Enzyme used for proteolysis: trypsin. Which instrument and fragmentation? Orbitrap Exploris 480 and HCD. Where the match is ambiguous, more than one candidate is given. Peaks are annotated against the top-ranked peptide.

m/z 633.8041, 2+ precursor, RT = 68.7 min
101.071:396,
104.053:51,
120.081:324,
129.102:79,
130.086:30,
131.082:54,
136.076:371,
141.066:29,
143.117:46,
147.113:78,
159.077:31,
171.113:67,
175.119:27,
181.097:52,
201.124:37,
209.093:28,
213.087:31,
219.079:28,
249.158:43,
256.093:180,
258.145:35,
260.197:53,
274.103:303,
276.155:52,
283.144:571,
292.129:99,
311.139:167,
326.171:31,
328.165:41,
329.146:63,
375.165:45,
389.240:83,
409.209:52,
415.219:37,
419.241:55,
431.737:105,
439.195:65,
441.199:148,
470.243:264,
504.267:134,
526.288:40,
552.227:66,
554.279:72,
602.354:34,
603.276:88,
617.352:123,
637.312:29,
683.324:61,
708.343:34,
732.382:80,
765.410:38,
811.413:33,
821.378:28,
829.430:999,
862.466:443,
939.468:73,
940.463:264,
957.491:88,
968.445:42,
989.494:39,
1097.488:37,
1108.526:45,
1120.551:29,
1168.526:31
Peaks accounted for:
104.053 imm M
129.102 y1-H2O+
130.086 y1-NH3+
131.082 a2+
136.076 imm Y
141.066 b2-H2O+
147.113 y1+
159.077 b2+
256.093 b3-H2O+
260.197 y2+
274.103 b3+
375.165 internal PYN
431.737 y7++
602.354 y5+
603.276 internal PYNID
765.410 y6+
862.466 y7+
1108.526 y9+
Top hit: ASDMPYNIDLK - 99%
Mods: none
Elemental formula: C55H87N13O19S
Error: -2.0 ppm
Measured neutral mass: 1265.594 Da
Order taken from the database: A1-S2, N7-D9
Likely co-fragmented peptide: FYQPDIDIEK, 2+, precursor 634.31. Ions: y2+ 276.155, b2+ 311.139, y3+ 389.240, b3+ 439.195, y4+ 504.267, y5+ 617.352, y6+ 732.382, y7+ 829.430, y8+ 957.491, y9+ 1120.551